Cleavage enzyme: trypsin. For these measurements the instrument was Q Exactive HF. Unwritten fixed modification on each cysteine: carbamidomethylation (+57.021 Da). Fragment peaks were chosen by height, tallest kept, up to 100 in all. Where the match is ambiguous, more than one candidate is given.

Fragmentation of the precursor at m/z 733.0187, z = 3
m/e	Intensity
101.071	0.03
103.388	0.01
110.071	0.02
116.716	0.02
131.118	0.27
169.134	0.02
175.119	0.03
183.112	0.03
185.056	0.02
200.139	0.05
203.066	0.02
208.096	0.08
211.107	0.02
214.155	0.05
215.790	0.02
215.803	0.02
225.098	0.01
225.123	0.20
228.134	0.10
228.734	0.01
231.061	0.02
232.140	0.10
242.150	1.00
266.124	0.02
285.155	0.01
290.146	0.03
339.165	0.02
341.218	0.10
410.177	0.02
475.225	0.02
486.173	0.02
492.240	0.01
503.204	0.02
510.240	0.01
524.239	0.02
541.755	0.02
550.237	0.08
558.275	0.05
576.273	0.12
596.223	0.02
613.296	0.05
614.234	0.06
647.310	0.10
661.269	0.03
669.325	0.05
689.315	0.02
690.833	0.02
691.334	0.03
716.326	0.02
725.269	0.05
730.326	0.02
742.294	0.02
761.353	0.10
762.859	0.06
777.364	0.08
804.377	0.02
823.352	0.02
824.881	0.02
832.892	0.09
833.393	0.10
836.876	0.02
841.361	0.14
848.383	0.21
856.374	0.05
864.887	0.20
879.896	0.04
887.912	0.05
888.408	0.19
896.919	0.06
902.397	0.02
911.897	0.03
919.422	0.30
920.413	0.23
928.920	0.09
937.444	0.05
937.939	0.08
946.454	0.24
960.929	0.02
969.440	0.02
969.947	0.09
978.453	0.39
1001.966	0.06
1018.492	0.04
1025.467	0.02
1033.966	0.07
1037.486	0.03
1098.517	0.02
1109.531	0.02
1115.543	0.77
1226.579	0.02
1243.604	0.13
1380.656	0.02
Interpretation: IQVQGM[+15.9949]GSHQPVASNATNEGR
Est. probability: 99%
PTMs: oxidation on M6
Molecular formula: C88H145N31O33S
Calculated monoisotopic mass: 2196.0342 Da
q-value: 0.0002
Measured neutral mass: 2196.034 Da
Explained peaks:
mz,ion
175.12,y1
232.14,y2
475.23,y4
576.27,y5
647.31,y6
761.35,y7
848.38,y8
919.42,y9
1018.49,y10
1115.54,y11
558.28,y11++
1243.60,y12
1380.66,y13
690.83,y13++
762.86,y15++
864.89,y17++
928.92,y18++
978.45,y19++
242.15,b2
341.22,b3
541.76,b10++
902.40,y9-NH3
1098.52,y11-NH3
1226.58,y12-NH3
613.30,y12-H2O++
832.89,y17-CH4SO++
856.37,y17-NH3++
896.92,y18-CH4SO++
920.41,y18-NH3++
946.45,y19-CH4SO++
969.44,y19-H2O++
969.95,y19-NH3++
1033.97,y20-NH3++
225.12,b2-NH3
214.16,a2
200.14,QV-CO internal
225.10,SH internal
228.13,QV internal
266.12,HQ internal
285.16,VQG internal
410.18,GSHQ internal
101.07,imm(Q)
110.07,imm(H)
691.33,y13++ isotope
833.39,y17-CH4SO++ isotope